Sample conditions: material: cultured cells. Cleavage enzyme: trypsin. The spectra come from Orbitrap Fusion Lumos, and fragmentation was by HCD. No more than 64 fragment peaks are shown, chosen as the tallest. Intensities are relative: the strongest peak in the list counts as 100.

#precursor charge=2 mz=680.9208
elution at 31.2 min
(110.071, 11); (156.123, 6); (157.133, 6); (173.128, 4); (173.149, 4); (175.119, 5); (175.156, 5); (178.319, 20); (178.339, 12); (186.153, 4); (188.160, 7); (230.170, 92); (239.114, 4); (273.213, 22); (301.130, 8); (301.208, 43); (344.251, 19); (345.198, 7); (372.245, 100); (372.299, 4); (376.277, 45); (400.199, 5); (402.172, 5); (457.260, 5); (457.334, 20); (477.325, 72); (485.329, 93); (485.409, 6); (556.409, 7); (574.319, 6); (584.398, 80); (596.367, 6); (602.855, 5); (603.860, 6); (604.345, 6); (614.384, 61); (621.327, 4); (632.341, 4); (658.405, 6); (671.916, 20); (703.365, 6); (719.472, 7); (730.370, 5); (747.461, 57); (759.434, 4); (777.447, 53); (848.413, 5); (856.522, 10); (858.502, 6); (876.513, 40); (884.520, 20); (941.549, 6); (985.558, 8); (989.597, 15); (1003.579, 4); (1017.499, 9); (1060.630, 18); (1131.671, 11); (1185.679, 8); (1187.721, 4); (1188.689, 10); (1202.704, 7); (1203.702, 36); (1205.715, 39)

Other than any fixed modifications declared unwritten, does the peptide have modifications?
The answer is yes: a TMT 6/10/11-plex tag on the N-terminus and a TMT 6/10/11-plex tag on K8.

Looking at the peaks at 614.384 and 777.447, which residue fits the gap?
The gap equals 163.063 and corresponds to tyrosine (Y), which has a residue mass of 163.063.

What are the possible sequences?
(+229.16)-AAIVYHTK(+229.16) (prob. 0.99)

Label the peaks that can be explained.
m/z 110.07: imm. H
m/z 230.17: intact tag
m/z 239.11: int. HT
m/z 273.21: a1
m/z 301.13: int. YH
m/z 301.21: b1
m/z 344.25: a2
m/z 372.25: b2
m/z 376.28: y1
m/z 400.20: int. VYH
m/z 457.33: a3
m/z 477.33: y2
m/z 485.33: b3
m/z 584.40: b4
m/z 596.37: y3-H2O
m/z 614.38: y3
m/z 671.92: precursor-H2O^2+
m/z 747.46: b5
m/z 759.43: y4-H2O
m/z 777.45: y4
m/z 856.52: a6
m/z 858.50: y5-H2O
m/z 876.51: y5
m/z 884.52: b6
m/z 989.60: y6
m/z 1060.63: y7

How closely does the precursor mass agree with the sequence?
The calculated m/z is 680.9213, so the error is -0.7 ppm.

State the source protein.
FMR1-interacting protein NUFIP2 (NUFIP2, Q7Z417), residues 660 to 667.

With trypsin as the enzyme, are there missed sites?
No missed cleavages.